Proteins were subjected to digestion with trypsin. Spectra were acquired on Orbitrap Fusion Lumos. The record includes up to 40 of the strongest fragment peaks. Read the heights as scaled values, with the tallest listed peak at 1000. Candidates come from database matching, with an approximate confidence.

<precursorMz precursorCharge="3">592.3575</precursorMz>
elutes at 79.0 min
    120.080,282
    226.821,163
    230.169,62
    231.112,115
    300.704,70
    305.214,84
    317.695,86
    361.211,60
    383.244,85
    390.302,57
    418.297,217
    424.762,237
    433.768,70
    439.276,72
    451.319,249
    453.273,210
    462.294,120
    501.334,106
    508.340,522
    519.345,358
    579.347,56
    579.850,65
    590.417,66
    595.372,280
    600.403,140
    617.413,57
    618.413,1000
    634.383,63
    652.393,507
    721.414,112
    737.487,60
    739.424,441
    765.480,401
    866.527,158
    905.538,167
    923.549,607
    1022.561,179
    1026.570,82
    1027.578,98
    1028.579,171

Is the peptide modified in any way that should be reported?
Modified: yes (a TMTpro tag on the N-terminus and a TMTpro tag on K12).

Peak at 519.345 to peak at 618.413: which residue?
Measured gap 99.068 versus residue mass 99.068: a match to valine (V).

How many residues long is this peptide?
Peptide length = 12 residues.

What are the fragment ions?
451.319: y1
508.340: y2
595.372: y3
652.393: y4
739.424: y5
418.297: b1
519.345: b2
618.413: b3
765.480: b4
866.527: b5
923.549: b6
634.383: y4-18
317.695: y4-18^2+
721.414: y5-18
361.211: y5-18^2+
501.334: b2-18
600.403: b3-18
905.538: b6-18
390.302: a1
590.417: a3
737.487: a4
120.080: imm F
305.214: cleaved tag

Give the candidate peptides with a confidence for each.
(tmtpro)-ITVFTGLSGSGK(tmtpro)
How sure: 0.99

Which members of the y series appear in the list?
y1, y2, y3, y4 and y5.

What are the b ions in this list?
b1, b2, b3, b4, b5 and b6.